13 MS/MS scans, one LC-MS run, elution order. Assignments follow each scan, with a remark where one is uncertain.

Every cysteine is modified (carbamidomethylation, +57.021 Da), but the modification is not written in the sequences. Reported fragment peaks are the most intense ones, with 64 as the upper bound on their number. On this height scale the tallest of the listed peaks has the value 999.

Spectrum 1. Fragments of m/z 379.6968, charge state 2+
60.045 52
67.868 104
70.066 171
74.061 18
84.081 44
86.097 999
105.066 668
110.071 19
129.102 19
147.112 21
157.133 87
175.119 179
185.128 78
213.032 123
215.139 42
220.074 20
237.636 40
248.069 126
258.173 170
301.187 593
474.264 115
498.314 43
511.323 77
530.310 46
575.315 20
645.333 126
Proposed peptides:
#1 SCPLPGK (confidence 0.55)
Precursor neutral mass: 757.379 Da
Fragment matches: 86.097 imm. L/I | 301.187 y3 | 70.066 imm. P | 248.069 b2 | 511.323 y5 | 60.045 a1 | 84.081 imm. K-17 | 147.112 y1 | 220.074 a2 | 129.102 y1-18

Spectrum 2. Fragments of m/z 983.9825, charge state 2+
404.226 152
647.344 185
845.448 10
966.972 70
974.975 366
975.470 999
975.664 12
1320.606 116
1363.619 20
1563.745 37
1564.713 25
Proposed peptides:
#1 QGVYRGSGESALDKDQTR (confidence 0.60)
Precursor neutral mass: 1965.950 Da
Fragment matches: 975.470 precursor-17^2 | 974.975 precursor-18^2 | 647.344 y5 | 404.226 y3 | 1320.606 b13 | 1563.745 b15 | 1363.619 y13

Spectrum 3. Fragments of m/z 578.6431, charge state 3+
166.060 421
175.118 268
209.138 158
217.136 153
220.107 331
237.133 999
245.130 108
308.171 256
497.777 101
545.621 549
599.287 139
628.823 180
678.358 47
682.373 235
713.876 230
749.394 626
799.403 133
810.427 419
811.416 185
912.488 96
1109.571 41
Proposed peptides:
#1 VHAAVFDAIQNQHKR (confidence 0.99)
Molecular formula: C76H120N26O21
Cleavages seen: 10 of 14
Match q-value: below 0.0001
Precursor neutral mass: 1732.907 Da
Fragment matches: 237.133 b2 | 749.394 y13^2 | 545.621 y14^3 | 810.427 y6 | 175.118 y1 | 308.171 b3 | 682.373 y5 | 713.876 y12^2 | 628.823 y10^2 | 209.138 a2 | 497.777 y8^2 | 678.358 y11^2 | 1109.571 y9

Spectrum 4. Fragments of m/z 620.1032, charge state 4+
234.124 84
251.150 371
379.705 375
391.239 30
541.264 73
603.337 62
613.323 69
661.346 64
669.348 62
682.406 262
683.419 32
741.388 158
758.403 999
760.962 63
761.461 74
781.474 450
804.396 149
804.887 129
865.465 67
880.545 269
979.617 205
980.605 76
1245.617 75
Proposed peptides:
#1 LLRPAMVVVSKAPSAAQPSINEKA (confidence 0.90)
Molecular formula: C109H189N31O32S
Cleavages seen: 7 of 23
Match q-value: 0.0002
Precursor neutral mass: 2476.384 Da
Fragment matches: 758.403 y7 | 781.474 b7 | 379.705 y7^2 | 880.545 b8 | 682.406 b6 | 979.617 b9 | 741.388 y7-17 | 761.461 b15^2 isotope | 541.264 internal PSINE | 661.346 y6 | 760.962 b15^2 | 391.239 b7^2

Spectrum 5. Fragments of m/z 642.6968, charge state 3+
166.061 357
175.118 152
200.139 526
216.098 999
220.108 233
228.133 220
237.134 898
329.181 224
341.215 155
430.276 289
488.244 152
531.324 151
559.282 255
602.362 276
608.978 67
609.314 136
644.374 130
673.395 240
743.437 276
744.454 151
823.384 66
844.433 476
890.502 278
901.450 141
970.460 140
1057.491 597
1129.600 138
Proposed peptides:
#1 SQIVLQKGDVNAAATALAR (confidence 0.90)
Molecular formula: C82H144N26O27
Cleavages seen: 8 of 18
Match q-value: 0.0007
Precursor neutral mass: 1925.069 Da
Fragment matches: 216.098 b2 | 430.276 y4 | 602.362 y6 | 673.395 y7 | 329.181 b3 | 341.215 internal QIV | 175.118 y1 | 531.324 y5 | 1129.600 y12

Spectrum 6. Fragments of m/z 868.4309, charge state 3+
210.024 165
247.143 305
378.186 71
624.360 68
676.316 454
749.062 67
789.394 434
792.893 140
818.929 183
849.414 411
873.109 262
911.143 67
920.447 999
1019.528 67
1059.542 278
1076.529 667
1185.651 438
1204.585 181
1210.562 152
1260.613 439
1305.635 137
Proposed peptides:
#1 HAGFAVTLSGAGTQTQGVMLCNQVR (confidence 0.90)
Molecular formula: C109H179N35O35S2
Cleavages seen: 7 of 24
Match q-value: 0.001
Precursor neutral mass: 2602.271 Da
Fragment matches: 920.447 y7 | 1076.529 y9 | 676.316 y5 | 789.394 y6 | 1204.585 y10 | 792.893 b17^2 | 1305.635 y11 | 1019.528 y8

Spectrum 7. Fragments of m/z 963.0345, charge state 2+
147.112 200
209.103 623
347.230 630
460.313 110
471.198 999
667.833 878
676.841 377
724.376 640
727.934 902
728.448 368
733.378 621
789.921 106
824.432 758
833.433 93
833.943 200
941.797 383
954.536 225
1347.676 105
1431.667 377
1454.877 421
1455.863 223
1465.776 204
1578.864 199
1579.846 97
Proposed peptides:
#1 AHFDPNRVQVSTLLSIK (confidence 0.90)
Molecular formula: C86H141N25O25
Cleavages seen: 7 of 16
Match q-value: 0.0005
Precursor neutral mass: 1924.054 Da
Fragment matches: 471.198 b4 | 727.934 y13^2 | 667.833 b12-18^2 | 824.432 b15-18^2 | 724.376 b13-18^2 | 347.230 y3 | 209.103 b2 | 733.378 b13^2 | 1454.877 y13 | 676.841 b12^2 | 954.536 precursor-17^2 | 1465.776 b13 | 147.112 y1 | 1578.864 b14 | 460.313 y4 | 789.921 b14^2 | 833.433 b15^2

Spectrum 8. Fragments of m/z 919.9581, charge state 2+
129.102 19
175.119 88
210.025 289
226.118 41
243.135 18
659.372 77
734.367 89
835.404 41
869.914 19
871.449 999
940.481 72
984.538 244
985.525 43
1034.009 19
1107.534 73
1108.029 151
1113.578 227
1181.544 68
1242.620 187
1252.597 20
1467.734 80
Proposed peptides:
#1 GIGSGPQEEIPDELLER (confidence 0.90)
Molecular formula: C78H127N21O30
Cleavages seen: 7 of 16
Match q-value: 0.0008
Precursor neutral mass: 1837.902 Da
Fragment matches: 871.449 y7 | 984.538 y8 | 1113.578 y9 | 1242.620 y10 | 734.367 y12^2 | 175.119 y1 | 1467.734 y12 | 659.372 y5 | 226.118 internal PQ | 243.135 internal EI

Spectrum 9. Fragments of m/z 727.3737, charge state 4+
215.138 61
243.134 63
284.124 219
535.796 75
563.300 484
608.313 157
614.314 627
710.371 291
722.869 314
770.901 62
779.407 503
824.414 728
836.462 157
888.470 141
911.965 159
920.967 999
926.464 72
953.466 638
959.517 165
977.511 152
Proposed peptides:
#1 EIIKHSDSFHLHLPADIENFSELSK (confidence 0.90)
Molecular formula: C131H200N34O41
Cleavages seen: 8 of 24
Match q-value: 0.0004
Precursor neutral mass: 2905.466 Da
Fragment matches: 920.967 b16^2 | 824.414 y7 | 953.466 y8 | 614.314 b16^3 | 779.407 b13^2 | 563.300 y5 | 722.869 b12^2 | 710.371 y6 | 284.124 internal PAD | 911.965 b16-18^2 | 977.511 b17^2 | 243.134 b2 | 770.901 b13-17^2 | 215.138 a2

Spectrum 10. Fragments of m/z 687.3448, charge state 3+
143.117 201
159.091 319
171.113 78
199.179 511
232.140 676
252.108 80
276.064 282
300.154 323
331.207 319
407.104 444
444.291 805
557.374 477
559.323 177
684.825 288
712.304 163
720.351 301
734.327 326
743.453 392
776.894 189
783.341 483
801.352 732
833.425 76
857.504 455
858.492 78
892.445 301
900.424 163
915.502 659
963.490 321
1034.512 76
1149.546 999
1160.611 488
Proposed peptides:
#1 NHTEFTAVGSTGDWILVGR (confidence 0.99)
Molecular formula: C91H138N26O29
Cleavages seen: 10 of 18
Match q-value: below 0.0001
Precursor neutral mass: 2059.013 Da
Fragment matches: 444.291 y4 | 801.352 b7 | 232.140 y2 | 915.502 y8 | 1160.611 y11 | 783.341 b7-18 | 557.374 y5 | 743.453 y6 | 331.207 y3 | 159.091 imm. W | 143.117 internal AV-28 | 712.304 b6-18 | 900.424 b8 | 252.108 b2 | 858.492 y7 | 171.113 internal AV

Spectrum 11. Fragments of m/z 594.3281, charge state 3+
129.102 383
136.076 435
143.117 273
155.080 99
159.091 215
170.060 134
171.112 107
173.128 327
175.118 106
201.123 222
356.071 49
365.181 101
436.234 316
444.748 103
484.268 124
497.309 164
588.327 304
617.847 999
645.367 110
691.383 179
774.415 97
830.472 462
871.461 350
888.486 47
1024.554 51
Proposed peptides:
#1 QALSFPLGHGALELATR (confidence 0.90)
Molecular formula: C80H129N23O23
Cleavages seen: 6 of 16
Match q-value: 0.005
Precursor neutral mass: 1779.962 Da
Fragment matches: 617.847 y12^2 | 830.472 y8 | 588.327 precursor-18^3 | 691.383 y13^2 | 484.268 y9^2 | 175.118 y1 | 1024.554 y10

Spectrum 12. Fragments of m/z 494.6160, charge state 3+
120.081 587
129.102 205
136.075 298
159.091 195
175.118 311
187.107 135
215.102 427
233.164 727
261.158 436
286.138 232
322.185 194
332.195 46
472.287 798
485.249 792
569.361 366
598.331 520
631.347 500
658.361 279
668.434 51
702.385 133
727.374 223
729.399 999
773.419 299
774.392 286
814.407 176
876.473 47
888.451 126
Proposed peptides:
#1 KLLVDVSELYFR (confidence 0.99)
Molecular formula: C70H112N16O19
Cleavages seen: 7 of 11
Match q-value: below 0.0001
Precursor neutral mass: 1480.826 Da
Fragment matches: 485.249 y3 | 120.081 imm. F | 598.331 y4 | 569.361 b5 | 175.118 y1 | 136.075 imm. Y | 727.374 y5 | 322.185 y2 | 814.407 y6 | 668.434 b6

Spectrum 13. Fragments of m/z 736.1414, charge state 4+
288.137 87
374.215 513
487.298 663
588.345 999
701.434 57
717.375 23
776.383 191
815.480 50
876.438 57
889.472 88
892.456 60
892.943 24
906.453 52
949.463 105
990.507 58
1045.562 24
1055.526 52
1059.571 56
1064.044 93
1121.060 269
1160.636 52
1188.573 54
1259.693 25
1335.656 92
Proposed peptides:
#1 VGMVFQHFELFPHLTITENLTIAQR (confidence 0.90)
Molecular formula: C136H209N35O36S
Cleavages seen: 10 of 24
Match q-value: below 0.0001
Precursor neutral mass: 2940.536 Da
Fragment matches: 588.345 y5 | 487.298 y4 | 374.215 y3 | 1121.060 b19^2 | 776.383 b13-18^2 | 1064.044 b18^2 | 1335.656 b11 | 288.137 b3 | 892.456 b15^2 | 990.507 b17-18^2 | 701.434 y6 | 1055.526 b18-17^2 | 815.480 y7 | 1259.693 y11 | 1045.562 y9

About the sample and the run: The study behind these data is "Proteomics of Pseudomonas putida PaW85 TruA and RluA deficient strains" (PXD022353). Source species: Pseudomonas putida KT2440. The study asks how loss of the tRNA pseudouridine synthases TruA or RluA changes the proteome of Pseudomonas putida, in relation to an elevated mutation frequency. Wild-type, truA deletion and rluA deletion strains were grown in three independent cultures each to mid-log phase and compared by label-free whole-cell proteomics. Experimental condition: strain: PaW85 (KT2440 isogenic); material: whole cells; genotype: rluA deletion; medium: M9 glucose + casamino acids; time: mid-log phase. The digest was prepared with trypsin. Measurements were performed with LTQ Orbitrap XL as the instrument.